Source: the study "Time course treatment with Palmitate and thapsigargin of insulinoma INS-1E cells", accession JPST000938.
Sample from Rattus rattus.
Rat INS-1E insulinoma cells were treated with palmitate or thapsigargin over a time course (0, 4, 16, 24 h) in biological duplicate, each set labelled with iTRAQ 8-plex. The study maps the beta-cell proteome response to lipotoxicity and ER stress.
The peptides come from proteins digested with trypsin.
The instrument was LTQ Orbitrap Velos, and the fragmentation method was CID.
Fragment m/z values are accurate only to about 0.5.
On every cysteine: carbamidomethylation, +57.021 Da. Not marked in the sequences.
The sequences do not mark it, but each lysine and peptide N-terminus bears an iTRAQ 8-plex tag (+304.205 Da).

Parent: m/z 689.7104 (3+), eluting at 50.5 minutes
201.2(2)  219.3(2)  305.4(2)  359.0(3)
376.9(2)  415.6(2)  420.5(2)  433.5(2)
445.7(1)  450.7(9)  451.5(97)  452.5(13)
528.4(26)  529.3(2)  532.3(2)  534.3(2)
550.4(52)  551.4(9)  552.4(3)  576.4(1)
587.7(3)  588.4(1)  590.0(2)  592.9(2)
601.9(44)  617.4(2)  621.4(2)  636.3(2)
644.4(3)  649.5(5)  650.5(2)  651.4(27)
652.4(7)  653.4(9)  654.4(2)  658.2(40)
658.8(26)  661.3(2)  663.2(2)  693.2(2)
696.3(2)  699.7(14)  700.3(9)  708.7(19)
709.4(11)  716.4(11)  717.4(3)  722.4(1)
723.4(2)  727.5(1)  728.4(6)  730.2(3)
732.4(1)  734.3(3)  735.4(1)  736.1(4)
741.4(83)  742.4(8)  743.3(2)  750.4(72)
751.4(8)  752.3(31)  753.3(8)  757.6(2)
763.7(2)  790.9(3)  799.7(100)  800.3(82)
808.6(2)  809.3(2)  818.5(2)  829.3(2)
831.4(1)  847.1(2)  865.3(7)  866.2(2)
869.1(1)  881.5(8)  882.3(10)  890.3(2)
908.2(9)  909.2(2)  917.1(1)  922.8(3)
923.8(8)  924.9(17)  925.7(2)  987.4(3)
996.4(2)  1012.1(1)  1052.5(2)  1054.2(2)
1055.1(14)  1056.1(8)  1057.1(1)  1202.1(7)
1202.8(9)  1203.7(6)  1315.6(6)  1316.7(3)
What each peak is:
- y1, 451.5
- b7-H2O++, 528.4
- b9++, 644.4
- y9-H2O++, 649.5
- y3, 651.4
- y3 M+1, 652.4
- y9++, 658.2
- b10-H2O++ or b10-NH3++, 700.3
- b10++, 708.7
- b4, 752.3
- b4 M+1, 753.3
- y12-H2O++ or b12-H2O++, 799.7
- y12++, 808.6
- y5, 881.5
- y9, 1315.6
- y9 M+1, 1316.7
Sequence: FVNSTGYLTEAEK
Confidence in the match: low, 45%
Alternative assignments: -
Neutral mass: 2066.109 Da